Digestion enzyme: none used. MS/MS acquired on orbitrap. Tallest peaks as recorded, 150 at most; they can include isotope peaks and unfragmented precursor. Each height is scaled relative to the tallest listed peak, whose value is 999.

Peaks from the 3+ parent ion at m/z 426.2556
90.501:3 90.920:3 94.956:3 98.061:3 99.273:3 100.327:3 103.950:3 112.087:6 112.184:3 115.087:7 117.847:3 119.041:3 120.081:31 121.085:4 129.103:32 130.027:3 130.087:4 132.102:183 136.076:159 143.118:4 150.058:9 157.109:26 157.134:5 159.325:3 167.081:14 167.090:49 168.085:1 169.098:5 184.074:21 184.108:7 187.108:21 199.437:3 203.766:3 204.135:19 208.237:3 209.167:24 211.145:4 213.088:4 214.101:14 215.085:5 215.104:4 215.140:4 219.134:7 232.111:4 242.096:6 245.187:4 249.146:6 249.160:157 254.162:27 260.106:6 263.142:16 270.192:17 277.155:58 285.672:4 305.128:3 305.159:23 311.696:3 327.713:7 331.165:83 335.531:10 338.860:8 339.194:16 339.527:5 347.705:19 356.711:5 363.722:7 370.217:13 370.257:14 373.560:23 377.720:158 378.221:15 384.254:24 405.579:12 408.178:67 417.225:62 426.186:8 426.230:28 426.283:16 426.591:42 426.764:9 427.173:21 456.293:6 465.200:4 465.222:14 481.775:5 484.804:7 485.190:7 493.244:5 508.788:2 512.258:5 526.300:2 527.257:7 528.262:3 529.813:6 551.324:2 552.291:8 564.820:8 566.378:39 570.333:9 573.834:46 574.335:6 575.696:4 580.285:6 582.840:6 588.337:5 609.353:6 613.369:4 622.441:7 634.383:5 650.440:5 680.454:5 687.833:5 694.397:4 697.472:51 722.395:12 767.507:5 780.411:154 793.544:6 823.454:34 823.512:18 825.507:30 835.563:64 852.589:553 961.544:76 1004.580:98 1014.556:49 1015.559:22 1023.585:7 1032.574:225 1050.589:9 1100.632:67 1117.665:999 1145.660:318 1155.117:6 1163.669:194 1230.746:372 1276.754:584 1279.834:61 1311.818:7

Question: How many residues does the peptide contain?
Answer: Number of residues: 10.

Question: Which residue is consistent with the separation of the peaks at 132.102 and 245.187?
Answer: The observed gap, 113.085, agrees with the residue mass of leucine or isoleucine (L/I), 113.084.

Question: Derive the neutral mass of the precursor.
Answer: Evaluating 3 × (m/z − 1.00728) gives 1275.745 Da.

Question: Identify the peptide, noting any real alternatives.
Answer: RPYYPRKALL, almost certain, 99%

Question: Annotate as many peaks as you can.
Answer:
immonium R-17 112.087
y(1) 132.102
immonium Y 136.076
y(2) 245.187
b(2) 254.162
b(3) 417.225
a(4) 552.291
b(9)-17^2+ 564.820
internal PRKAL 566.378
b(4) 580.285
y(6) 697.472
b(7) 961.544
a(8) 1004.580
b(8)-18 1014.556
b(8)-18 13C 1015.559
b(8) 1032.574
a(9) 1117.665
b(9) 1145.660
prec 1276.754

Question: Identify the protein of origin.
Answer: DNA dC->dU-editing enzyme APOBEC-3H (APOBEC3H, Q6NTF7), residues 21 to 30.

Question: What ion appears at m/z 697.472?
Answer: m/z 697.472 is y(6): the last 6 residues (PRKALL), charge 1+.

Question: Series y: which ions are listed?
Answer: y1, y2 and y6.